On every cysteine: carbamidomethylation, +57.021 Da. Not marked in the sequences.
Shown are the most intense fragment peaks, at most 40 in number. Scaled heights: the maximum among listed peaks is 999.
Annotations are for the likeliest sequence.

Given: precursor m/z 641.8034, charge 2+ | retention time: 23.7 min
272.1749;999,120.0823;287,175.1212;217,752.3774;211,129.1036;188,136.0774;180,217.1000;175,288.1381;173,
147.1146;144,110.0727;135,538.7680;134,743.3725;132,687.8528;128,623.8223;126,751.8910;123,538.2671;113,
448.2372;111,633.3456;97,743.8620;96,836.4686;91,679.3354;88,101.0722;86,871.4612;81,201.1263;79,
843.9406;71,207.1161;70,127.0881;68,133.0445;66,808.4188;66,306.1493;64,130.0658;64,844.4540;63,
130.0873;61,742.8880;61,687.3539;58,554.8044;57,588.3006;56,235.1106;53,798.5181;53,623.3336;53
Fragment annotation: 147.11 -> y1 +K; 752.38 -> y6; 129.10 -> y1-H2O; 130.09 -> y1-NH3; 120.08 -> immonium F
Plausible peptides:
1) EGTNEDELTFK (confidence 60%)
Observed mass: 1281.592 Da

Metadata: The origin of the sample is Homo sapiens. Human proximal tubular HK-2 cells were exposed to sodium oxalate (with sodium selenite also studied) to investigate oxalate-induced injury and ferroptosis by label-free proteomics. These runs hold untreated HK-2 cells and sodium oxalate-treated cells, three replicates each. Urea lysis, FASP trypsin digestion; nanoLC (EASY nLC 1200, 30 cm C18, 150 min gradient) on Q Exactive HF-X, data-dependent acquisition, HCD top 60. Proteins were digested with trypsin. For these spectra the fragmentation method was HCD.